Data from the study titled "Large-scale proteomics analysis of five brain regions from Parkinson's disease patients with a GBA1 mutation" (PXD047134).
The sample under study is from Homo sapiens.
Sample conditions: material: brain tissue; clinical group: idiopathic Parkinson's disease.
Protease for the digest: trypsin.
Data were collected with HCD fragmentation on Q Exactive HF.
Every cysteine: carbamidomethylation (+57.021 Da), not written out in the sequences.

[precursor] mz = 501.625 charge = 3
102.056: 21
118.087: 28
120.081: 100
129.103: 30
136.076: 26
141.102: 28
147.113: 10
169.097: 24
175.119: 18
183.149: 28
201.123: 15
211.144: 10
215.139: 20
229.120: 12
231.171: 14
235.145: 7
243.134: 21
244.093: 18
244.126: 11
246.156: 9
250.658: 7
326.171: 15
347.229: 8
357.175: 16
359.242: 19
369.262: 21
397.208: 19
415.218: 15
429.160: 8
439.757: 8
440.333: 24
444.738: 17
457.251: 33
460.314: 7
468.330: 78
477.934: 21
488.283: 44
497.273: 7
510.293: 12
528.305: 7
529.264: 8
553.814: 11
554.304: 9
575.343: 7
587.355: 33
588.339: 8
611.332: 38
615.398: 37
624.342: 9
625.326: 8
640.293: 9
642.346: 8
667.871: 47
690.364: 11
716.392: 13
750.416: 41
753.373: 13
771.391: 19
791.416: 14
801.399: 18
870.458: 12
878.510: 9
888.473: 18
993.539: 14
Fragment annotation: 147.11: y1 | 347.23: y3 | 460.31: y4 | 575.34: y5 | 690.36: y6 | 791.42: y7 | 888.47: y8 | 444.74: y8++ | 369.26: b3 | 468.33: b4 | 615.40: b5 | 129.10: y1-H2O | 870.46: y8-H2O | 440.33: a4 | 429.16: internal PTDD | 120.08: F immonium
Putative IDs:
  RLVVFPTDDISLK (99%)
Modifications: none
Calculated monoisotopic mass: 1501.8504 Da
Intensity explained: 32%
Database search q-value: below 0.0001
Protein: Neural cell adhesion molecule L1 (L1CAM, P32004)
Position in protein: 44-56
Taxon: Homo sapiens
Order not fixed by the main ion series: R1-V3, S11-L12
Further peaks fit a co-eluting peptide: APLDLDKYVEIAR (3+, m/z 501.61): 169.10: b2 | 175.12: y1 | 246.16: y2 | 359.24: y3 | 397.21: b4 | 488.28: y4 | 510.29: b5 | 587.36: y5 | 750.42: y6 | 878.51: y7 | 993.54: y8